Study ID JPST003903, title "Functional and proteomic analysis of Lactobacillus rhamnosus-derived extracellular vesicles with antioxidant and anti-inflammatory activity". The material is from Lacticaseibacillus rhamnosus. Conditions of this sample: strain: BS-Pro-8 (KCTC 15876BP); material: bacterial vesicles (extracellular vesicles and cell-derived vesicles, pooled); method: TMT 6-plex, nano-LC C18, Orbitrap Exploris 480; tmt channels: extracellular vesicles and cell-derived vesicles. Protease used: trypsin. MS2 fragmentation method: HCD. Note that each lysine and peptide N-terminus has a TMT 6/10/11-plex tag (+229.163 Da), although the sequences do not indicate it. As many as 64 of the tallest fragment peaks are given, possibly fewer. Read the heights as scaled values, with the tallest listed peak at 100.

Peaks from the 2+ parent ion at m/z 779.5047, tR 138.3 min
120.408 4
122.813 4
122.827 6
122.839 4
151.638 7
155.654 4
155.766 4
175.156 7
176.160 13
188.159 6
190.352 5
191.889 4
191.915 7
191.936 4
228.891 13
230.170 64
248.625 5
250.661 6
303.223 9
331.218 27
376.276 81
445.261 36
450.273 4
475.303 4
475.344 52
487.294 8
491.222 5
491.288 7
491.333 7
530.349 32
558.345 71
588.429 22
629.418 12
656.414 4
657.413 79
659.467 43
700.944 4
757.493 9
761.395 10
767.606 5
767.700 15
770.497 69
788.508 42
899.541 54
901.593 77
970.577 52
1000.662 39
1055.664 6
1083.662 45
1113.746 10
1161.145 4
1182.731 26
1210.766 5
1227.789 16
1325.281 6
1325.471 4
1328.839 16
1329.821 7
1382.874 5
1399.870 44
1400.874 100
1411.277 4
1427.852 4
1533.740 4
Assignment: TNLVLEAIVK
ID confidence: 99%
Next best: none close
Chemical formula: C66[13C]8H130N14[15N]2O19 | Monoisotopic mass: 1556.9907 Da | Matched intensity: 72% | Backbone bonds with an ion: 9 of 9 | From protein: Trigger factor (tig, A0AAP8LX14) | Protein's organism: Lacticaseibacillus rhamnosus | Measured neutral mass: 1556.995 Da
Assigned peaks:
| m/z | ion |
|---|---|
| 376.276 | y1 |
| 657.413 | b4 |
| 901.593 | y6 |
| 558.345 | b3 |
| 770.497 | b5 |
| 230.170 | cleaved tag |
| 899.541 | b6 |
| 475.344 | y2 |
| 970.577 | b7 |
| 1083.662 | b8 |
| 659.467 | y4 |
| 788.508 | y5 |
| 1000.662 | y7 |
| 445.261 | b2 |
| 530.349 | a3 |
| 331.218 | b1 |
| 1182.731 | b9 |
| 588.429 | y3 |
| 1227.789 | y9 |
| 629.418 | a4 |
| 1113.746 | y8 |
| 303.223 | a1 |
| 1055.664 | a8 |
| 1210.766 | y9-NH3 |